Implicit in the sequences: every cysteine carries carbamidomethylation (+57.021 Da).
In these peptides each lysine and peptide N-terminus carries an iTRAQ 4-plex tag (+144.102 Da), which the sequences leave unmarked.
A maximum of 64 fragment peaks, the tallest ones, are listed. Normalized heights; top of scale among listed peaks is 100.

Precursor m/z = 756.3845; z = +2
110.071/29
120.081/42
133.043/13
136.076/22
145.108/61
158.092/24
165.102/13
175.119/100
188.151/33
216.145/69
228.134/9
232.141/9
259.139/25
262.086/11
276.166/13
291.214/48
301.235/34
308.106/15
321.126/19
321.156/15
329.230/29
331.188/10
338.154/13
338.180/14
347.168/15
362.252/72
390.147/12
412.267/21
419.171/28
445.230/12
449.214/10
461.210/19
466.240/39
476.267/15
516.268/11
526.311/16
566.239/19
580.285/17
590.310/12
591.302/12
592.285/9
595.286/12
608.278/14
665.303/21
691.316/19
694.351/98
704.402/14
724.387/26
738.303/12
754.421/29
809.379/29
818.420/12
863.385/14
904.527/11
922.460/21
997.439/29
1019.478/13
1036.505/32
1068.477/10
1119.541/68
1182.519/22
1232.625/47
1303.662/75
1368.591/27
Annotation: 175.119 (y(1)), 338.180 (y(2)), 466.240 (y(3)), 595.286 (y(4)), 694.351 (y(5)), 809.379 (y(6)), 922.460 (y(7)), 1036.505 (y(8)), 216.145 (b(1)), 329.230 (b(2)), 476.267 (b(3)), 590.310 (b(4)), 818.420 (b(6)), 158.092 (y(1)-NH3), 321.156 (y(2)-NH3), 449.214 (y(3)-NH3), 1019.478 (y(8)-NH3), 1119.541 (y(9)-CH4SO), 1232.625 (y(10)-CH4SO), 412.267 (b(3)-CH4SO), 526.311 (b(4)-CH4SO), 754.421 (b(6)-CH4SO), 188.151 (a(1)), 301.235 (a(2)), 724.387 (prec-CH4SO(2+)), 136.076 (immonium Y), 145.108 (tag ion)
Putative IDs:
* AIM(+15.99)NLDVEQYR [0.99]
Modified residues: oxidation on M3
Theoretical neutral mass: 1510.7572 Da
Explained intensity: 54%
Cleavages seen: 10 of 10
Source protein: Glycerol-3-phosphate dehydrogenase, mitochondrial (Gpd2, Q64521)
Position in protein: 125-135
Species: Mus musculus
Order taken from the database: none

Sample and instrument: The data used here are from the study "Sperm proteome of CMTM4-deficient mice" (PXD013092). The sample analysed here came from Mus musculus. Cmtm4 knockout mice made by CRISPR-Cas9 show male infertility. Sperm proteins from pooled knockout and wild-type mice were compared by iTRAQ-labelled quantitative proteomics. Sample details: material: sperm; itraq mix: Cmtm4 knockout and wild type. Proteolysis: trypsin. Run on Q Exactive.